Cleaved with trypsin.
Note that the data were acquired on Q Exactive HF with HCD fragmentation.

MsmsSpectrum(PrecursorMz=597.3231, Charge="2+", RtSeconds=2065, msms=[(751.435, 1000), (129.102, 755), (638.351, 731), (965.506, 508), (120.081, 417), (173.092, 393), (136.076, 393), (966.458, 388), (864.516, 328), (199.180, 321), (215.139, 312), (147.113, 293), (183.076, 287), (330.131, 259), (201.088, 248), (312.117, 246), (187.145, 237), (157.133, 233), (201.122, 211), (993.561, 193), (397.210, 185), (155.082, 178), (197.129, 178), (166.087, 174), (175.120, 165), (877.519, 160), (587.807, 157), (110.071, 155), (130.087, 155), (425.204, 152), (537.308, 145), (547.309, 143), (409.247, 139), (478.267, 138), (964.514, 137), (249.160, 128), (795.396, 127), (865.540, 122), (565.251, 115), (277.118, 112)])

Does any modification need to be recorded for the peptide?
None to report.

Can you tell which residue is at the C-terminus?
Lysine (K)

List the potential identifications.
{"EAEIITQYVK": "99%"}

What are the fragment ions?
147.113: y1; 409.247: y3; 537.308: y4; 638.351: y5; 751.435: y6; 864.516: y7; 993.561: y8; 201.088: b2; 330.131: b3; 129.102: y1-H2O; 130.087: y1-NH3; 183.076: b2-H2O; 312.117: b3-H2O; 425.204: b4-H2O; 173.092: a2; 187.145: int(IT-CO); 197.129: int(IT-H2O); 215.139: int(IT); 136.076: immonium Y

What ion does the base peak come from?
mz=751.435; ion=y6; description=the last 6 residues (ITQYVK), charge 1+